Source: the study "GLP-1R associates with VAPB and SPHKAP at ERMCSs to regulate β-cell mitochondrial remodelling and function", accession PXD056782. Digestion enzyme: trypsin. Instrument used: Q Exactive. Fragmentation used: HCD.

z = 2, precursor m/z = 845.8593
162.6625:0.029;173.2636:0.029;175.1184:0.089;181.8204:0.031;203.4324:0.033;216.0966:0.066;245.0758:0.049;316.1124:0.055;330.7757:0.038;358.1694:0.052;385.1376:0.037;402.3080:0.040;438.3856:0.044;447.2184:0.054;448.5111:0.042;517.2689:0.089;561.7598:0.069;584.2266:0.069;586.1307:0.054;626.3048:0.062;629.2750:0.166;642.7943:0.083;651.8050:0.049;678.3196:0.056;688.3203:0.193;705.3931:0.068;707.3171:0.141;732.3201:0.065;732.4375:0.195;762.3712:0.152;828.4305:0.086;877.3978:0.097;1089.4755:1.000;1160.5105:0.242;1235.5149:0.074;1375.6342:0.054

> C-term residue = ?
Residue: arginine (R).

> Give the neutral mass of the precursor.
By the relation M = (m/z − 1.00728) × 2, M is 1689.704 Da.

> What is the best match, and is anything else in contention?
1. EDASQAPDDSASPTGSR [0.99]

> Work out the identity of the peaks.
| m/z | ion |
|---|---|
| 175.1184 | y1 |
| 517.2689 | y5 |
| 762.3712 | y8 |
| 877.3978 | y9 |
| 1089.4755 | y11 |
| 1160.5105 | y12 |
| 245.0758 | b2 |
| 316.1124 | b3 |
| 385.1376 | b4-H2O |
| 584.2266 | b6-H2O |
| 216.0966 | internal SQ |
| 358.1694 | internal ASQA |

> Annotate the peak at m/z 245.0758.
At m/z 245.0758 the ion is b2, which denotes the first 2 residues (ED), charge 1+.

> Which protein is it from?
Zinc finger and BTB domain containing 1 (Zbtb1, Q672J3), residues 331 to 347.

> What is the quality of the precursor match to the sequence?
By calculation the m/z is 845.8612, which means an error of -2.2 ppm.

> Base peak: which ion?
m/z 1089.4755 corresponds to y11, i.e. the last 11 residues (PDDSASPTGSR), charge 1+.